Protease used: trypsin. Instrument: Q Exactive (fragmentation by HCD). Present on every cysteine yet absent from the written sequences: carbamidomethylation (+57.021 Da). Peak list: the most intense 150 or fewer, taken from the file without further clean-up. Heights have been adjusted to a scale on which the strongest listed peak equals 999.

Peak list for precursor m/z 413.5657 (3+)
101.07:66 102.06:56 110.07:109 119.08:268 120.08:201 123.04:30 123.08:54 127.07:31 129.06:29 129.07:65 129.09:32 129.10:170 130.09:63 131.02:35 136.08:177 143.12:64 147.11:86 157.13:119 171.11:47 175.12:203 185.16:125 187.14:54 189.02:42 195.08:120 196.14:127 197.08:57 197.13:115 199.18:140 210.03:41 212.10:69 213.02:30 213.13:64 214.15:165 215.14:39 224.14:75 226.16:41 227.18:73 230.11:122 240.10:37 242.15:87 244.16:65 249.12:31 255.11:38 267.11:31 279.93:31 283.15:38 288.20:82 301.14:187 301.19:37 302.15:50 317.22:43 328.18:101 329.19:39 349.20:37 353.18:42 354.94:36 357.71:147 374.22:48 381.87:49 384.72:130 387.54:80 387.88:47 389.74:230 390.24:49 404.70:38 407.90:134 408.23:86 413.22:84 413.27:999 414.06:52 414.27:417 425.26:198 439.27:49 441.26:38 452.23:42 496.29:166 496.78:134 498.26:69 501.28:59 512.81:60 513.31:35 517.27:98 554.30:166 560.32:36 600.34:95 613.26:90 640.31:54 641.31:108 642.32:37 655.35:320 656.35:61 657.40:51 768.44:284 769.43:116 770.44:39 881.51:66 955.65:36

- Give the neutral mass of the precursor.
  The m/z less the proton mass (1.00728), all multiplied by 3, is 1237.675 Da.

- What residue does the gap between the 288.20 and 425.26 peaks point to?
  Peak-to-peak difference 137.06; matches histidine (H), residue mass 137.06.

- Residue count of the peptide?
  10 residues long.

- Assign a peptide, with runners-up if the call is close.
  TQQILTEHIR (confidence 0.99)

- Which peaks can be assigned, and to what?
  655.35: y(5)
768.44: y(6)
175.12: y(1)
425.26: y(3)
554.30: y(4)
496.29: y(8)-18^2
496.78: y(8)-17^2
384.72: y(6)^2
230.11: b(2)
110.07: H immonium
328.18: y(5)^2
288.20: y(2)
212.10: b(2)-18
101.07: Q immonium
881.51: y(7)
213.13: y(3)^2
656.35: y(5) 13C
102.06: E immonium
441.26: y(7)^2
560.32: y(9)-18^2